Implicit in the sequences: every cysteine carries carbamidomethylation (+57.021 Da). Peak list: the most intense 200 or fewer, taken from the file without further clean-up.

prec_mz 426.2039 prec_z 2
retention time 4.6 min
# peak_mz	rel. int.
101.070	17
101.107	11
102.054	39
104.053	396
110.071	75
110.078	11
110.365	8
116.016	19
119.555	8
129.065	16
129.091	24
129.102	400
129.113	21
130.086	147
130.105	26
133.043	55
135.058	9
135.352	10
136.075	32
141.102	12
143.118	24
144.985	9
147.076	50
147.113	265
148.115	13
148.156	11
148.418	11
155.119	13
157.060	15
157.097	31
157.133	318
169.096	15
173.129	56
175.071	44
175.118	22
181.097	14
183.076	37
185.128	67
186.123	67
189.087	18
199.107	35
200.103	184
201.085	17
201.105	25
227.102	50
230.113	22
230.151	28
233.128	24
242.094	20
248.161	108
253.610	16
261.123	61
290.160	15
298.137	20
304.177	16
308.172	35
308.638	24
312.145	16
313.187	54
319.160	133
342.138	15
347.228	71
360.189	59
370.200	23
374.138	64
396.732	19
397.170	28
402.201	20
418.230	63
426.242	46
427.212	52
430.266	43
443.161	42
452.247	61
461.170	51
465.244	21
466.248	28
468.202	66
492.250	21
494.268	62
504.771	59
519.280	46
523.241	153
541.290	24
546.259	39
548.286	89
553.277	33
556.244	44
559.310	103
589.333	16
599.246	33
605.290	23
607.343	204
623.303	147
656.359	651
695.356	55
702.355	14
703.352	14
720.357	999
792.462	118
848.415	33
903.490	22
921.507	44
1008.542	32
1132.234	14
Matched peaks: 147.11 y(1) +K; 347.23 y(3) +SI; 494.27 y(4) +M[Oxidation]; 623.30 y(5) +E; 720.36 y(6) +P; 129.10 y(1)-18; 130.09 y(1)-17; 430.27 y(4)-64; 559.31 y(5)-64; 605.29 y(5)-18; 656.36 y(6)-64; 374.14 int(PEM[Oxidation]); 461.17 int(PEM[Oxidation]S); 101.11 imm K; 102.05 imm E; 104.05 imm M; 130.11 y(1)-18 13C; 148.12 y(1) 13C
ID: MPEM[Oxidation]SIK
Confidence in the match: 0.98
PTMs: oxidation on M4
Molecular formula: C35H62N8O12S2
Calculated mass: 850.3929 Da
Mass error: +0.5 ppm
Intensity explained: 49%
Bonds covered: 5 of 6
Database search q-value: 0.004

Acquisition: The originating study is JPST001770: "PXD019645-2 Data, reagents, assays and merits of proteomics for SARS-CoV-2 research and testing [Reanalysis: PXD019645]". The digesting enzyme was trypsin. What were the spectra measured on? Orbitrap Fusion Lumos.